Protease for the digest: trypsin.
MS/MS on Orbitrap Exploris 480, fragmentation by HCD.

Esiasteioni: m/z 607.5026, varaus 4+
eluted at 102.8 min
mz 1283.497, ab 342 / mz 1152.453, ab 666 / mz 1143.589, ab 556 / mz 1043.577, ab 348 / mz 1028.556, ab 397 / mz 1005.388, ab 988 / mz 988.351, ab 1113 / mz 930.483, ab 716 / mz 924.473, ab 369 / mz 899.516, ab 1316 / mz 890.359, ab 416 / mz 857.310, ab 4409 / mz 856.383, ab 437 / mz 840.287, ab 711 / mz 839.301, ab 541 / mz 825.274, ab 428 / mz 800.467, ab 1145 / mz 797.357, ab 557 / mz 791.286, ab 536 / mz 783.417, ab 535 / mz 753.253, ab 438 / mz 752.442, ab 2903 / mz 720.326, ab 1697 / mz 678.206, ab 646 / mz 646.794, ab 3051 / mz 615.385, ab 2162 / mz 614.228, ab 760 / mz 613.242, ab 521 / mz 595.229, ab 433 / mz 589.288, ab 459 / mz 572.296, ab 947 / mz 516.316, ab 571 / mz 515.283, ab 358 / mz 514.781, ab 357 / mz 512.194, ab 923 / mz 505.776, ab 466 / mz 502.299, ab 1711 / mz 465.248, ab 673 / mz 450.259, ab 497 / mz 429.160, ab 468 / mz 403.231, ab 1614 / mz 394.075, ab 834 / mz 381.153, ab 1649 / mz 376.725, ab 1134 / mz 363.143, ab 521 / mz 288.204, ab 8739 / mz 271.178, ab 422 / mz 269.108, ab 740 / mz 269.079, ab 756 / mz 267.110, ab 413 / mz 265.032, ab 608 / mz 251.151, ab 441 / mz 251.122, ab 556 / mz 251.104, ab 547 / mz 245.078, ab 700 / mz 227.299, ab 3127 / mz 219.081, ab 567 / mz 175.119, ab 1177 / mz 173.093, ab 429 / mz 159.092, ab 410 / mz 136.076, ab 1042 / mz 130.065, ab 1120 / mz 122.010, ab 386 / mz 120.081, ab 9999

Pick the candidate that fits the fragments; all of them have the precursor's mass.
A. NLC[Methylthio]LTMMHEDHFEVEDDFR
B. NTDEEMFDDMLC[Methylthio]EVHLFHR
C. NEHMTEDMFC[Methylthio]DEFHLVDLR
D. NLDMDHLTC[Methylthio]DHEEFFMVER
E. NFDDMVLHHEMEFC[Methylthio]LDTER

C; NEHMTEDMFC[Methylthio]DEFHLVDLR. Matches (b and y ions) = 1 for A, 1 for B, 21 for C, 2 for D and 2 for E.

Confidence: 99%
Peak labels:
mz,ion
120.081,imm. F
175.119,y1
245.078,int(ED)
251.151,int(HL)
265.032,int(C[Methylthio]D)
267.110,int(EH)
269.108,int(HM)
271.178,y2-NH3
288.204,y2
363.143,b3-H2O
376.725,y6++
381.153,b3
394.075,int(C[Methylthio]DE)
403.231,y3
429.160,b7++
450.259,y7++
465.248,int(HLVD)
502.299,y4
505.776,y8-H2O++
512.194,b4
514.781,y8++
515.283,y8++ iso1
572.296,y9++
595.229,b5-H2O
613.242,b5
615.385,y5
646.794,y10++
720.326,y11++
752.442,y6
839.301,b7-H2O
840.287,b7-NH3
857.310,b7
899.516,y7
988.351,b8
1028.556,y8
1143.589,y9